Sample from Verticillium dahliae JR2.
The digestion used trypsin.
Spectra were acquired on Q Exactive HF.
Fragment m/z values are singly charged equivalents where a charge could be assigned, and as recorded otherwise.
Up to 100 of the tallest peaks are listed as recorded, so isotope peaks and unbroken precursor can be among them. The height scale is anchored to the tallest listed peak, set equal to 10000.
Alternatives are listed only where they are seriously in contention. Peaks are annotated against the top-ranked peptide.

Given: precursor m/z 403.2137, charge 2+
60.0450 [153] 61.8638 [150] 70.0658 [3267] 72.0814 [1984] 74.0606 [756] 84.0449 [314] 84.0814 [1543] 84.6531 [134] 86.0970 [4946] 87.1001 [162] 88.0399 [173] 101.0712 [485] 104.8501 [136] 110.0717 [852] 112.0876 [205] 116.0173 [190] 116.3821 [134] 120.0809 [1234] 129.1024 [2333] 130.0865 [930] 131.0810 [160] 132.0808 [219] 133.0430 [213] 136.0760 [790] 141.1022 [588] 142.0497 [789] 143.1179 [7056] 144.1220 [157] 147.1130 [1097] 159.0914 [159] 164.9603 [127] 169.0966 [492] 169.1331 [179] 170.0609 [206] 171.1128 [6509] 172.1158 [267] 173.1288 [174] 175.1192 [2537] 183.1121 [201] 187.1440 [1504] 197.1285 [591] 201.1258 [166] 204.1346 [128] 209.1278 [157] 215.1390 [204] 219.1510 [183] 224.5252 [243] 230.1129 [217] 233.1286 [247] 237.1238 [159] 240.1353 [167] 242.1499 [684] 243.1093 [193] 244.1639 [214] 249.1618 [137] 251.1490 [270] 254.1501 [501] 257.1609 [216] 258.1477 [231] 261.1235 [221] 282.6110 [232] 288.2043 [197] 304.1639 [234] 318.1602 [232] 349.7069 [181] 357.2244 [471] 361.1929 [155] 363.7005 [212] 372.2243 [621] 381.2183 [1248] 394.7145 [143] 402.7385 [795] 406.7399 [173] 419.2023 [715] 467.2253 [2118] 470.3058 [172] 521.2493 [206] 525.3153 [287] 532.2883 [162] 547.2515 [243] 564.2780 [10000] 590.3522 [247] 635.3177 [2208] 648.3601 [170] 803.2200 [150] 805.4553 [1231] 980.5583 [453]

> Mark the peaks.
- 175.1192: y1
- 304.1639: y2
- 467.2253: y3
- 564.2780: y4
- 635.3177: y5
- 318.1602: y5^2+
- 171.1128: b2
- 242.1499: b3
- 547.2515: y4-17
- 143.1179: a2
- 141.1022: internal AP-28
- 169.0966: internal AP
- 233.1286: internal PY-28
- 261.1235: internal PY
- 70.0658: P immonium
- 84.0449: E-18 immonium
- 86.0970: L/I immonium
- 112.0876: R-17 immonium
- 136.0760: Y immonium
- 87.1001: L/I immonium iso1
- 144.1220: a2 iso1
- 172.1158: b2 iso1

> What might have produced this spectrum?
GLAPYER
Chance of being right: 95%
Close rivals: none found

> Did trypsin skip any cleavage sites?
Missed cleavages: none.

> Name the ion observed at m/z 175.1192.
m/z 175.1192 = y1; the last residue (R), charge 1+.